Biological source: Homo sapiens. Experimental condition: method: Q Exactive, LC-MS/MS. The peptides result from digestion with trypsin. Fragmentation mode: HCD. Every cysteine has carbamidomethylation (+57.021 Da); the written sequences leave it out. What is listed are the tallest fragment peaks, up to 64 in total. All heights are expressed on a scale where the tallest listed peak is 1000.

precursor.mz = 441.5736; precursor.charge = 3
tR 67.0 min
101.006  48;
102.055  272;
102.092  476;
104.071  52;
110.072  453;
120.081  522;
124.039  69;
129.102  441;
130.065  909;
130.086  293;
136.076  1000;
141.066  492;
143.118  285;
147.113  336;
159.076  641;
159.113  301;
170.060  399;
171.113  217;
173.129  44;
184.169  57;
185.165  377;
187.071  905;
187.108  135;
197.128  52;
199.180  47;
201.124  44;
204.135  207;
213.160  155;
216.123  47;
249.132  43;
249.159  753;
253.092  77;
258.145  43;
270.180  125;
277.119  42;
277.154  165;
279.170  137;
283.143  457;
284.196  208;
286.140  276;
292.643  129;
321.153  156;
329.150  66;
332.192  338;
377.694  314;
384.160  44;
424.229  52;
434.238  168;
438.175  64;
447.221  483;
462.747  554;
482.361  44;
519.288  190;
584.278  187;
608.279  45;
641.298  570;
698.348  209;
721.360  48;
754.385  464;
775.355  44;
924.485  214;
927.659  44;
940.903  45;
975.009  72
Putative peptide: GEVLGLLGHN[Deamidated]GAGK (leaning); or GEVIGLLGHN[Deamidated]GAGK (doubtful)
Observed mass: 1321.699 Da
Interpreted peaks for the first candidate:
- 187.07: b2
- 159.08: a2
- 641.30: y7
- 462.75: y10^2
- 447.22: y5
- 754.39: y8
- 110.07: imm(H)
- 129.10: y1-H2O
- 185.17: VL-CO internal
- 332.19: y4
- 147.11: y1
- 377.69: y8^2
- 130.09: y1-NH3
- 143.12: LG-CO internal
- 286.14: b3
- 102.06: imm(E)
- 171.11: LG internal
- 924.49: y10
- 284.20: LGL internal
- 204.14: y2
- 519.29: y11^2
- 584.28: y6
- 434.24: y9^2
- 321.15: y7^2
- 213.16: VL internal
- 187.11: y2-NH3
- 292.64: y6^2
- 270.18: VLG internal
- 253.09: HN[Deamidated] internal
- 258.15: a3